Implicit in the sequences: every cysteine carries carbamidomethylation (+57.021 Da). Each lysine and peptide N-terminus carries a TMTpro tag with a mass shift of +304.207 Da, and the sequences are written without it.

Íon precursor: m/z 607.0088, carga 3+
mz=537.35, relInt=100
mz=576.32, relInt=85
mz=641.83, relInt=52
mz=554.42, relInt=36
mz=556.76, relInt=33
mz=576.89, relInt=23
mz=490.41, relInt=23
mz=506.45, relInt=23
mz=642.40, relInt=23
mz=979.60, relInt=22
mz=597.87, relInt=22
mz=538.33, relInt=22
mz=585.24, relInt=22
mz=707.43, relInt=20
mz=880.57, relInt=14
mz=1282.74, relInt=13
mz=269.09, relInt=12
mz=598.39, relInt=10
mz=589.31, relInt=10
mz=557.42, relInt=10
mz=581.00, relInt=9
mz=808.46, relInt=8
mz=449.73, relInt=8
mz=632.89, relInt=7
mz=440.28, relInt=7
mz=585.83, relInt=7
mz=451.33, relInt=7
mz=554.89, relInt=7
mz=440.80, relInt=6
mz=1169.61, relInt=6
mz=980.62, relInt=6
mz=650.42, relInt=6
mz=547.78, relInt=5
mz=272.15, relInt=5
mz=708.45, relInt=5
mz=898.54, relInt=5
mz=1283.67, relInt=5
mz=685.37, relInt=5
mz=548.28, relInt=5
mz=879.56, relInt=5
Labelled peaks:
272.15 y2
440.28 y4
537.35 y5
269.09 y5^2
650.42 y6
707.43 y7
808.46 y8
898.54 b5
449.73 b5^2
506.45 b6^2
556.76 b7^2
1169.61 b8
585.24 b8^2
1282.74 b9
641.83 b9^2
880.57 b5-H2O
547.78 b7-H2O^2
576.32 b8-H2O^2
632.89 b9-H2O^2
538.33 y5 13C
708.45 y7 13C
1283.67 b9 13C
Rank 1: LGM[Oxidation]FELTGLPPAPR
Confidence: 99%
Mods: oxidation on M3
Chemical formula: C77[13C]7H136N18[15N]2O22S
Calculated monoisotopic mass: 1818.0034 Da
Error: +0.6 ppm
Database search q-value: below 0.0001
Protein match: Chaperone protein DnaK (dnaK, A0ABY3WRG9)
Species: Streptomyces formicae
Stretches of unproven order: L1-E5, P11-A12, P13-R14

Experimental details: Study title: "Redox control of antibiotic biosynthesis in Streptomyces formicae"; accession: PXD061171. This sample is of Streptomyces formicae origin. Experimental condition: material: whole-cell biomass; medium: SFM agar; time: 5 days growth. Proteolysis was carried out with trypsin. Fragmentation: CID; instrument: Orbitrap Eclipse. Fragment masses are of low resolution, good to about 0.5 m/z.